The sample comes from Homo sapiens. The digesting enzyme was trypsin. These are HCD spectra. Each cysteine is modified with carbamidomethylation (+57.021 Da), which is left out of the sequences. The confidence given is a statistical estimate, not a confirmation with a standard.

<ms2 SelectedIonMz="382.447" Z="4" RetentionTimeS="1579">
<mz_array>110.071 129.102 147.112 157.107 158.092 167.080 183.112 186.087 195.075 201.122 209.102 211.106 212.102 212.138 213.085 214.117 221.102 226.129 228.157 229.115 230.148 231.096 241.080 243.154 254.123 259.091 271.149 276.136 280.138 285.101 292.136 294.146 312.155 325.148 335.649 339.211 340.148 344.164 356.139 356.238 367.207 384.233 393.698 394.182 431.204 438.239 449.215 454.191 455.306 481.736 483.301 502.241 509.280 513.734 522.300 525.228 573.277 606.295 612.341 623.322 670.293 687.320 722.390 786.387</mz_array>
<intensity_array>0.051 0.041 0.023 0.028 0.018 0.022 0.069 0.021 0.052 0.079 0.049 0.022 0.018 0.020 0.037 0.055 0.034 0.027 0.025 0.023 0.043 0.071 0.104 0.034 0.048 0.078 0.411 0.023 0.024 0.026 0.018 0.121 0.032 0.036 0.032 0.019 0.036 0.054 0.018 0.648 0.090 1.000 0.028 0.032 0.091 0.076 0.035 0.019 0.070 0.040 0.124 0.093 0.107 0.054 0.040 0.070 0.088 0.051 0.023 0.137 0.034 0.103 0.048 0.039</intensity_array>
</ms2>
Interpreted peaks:
m/z 147.11: y1
m/z 294.15: y2
m/z 431.20: y3
m/z 502.24: y4
m/z 573.28: y5
m/z 687.32: y6
m/z 344.16: y6 2+
m/z 786.39: y7
m/z 393.70: y7 2+
m/z 271.15: b2
m/z 384.23: b3
m/z 483.30: b4
m/z 612.34: b5
m/z 129.10: y1-H2O
m/z 230.15: y2-CH4SO
m/z 276.14: y2-H2O
m/z 509.28: y5-CH4SO
m/z 623.32: y6-CH4SO
m/z 670.29: y6-NH3
m/z 335.65: y6-NH3 2+
m/z 722.39: y7-CH4SO
m/z 449.22: y8-H2O 2+
m/z 513.73: y9-H2O 2+
m/z 254.12: b2-NH3
m/z 367.21: b3-NH3
m/z 243.15: a2
m/z 356.24: a3
m/z 455.31: a4
m/z 158.09: int(NA-CO)
m/z 186.09: int(NA)
m/z 201.12: int(VE-CO)
m/z 209.10: int(AH)
m/z 211.11: int(VE-H2O)
m/z 214.12: int(VN)
m/z 229.12: int(VE)
m/z 231.10: int(EE-CO)
m/z 241.08: int(EE-H2O)
m/z 259.09: int(EE)
m/z 280.14: int(AAH)
m/z 285.10: int(HM[Oxidation])
m/z 356.14: int(AHM[Oxidation])
m/z 394.18: int(NAAH)
m/z 110.07: H immonium
Candidates: {"RNLVEEVNAAHM[Oxidation]K": "99%"}
Formula: C63H107N21O21S | Theoretical neutral mass: 1525.7671 Da | Explained intensity: 85% | Bond coverage: 11 of 12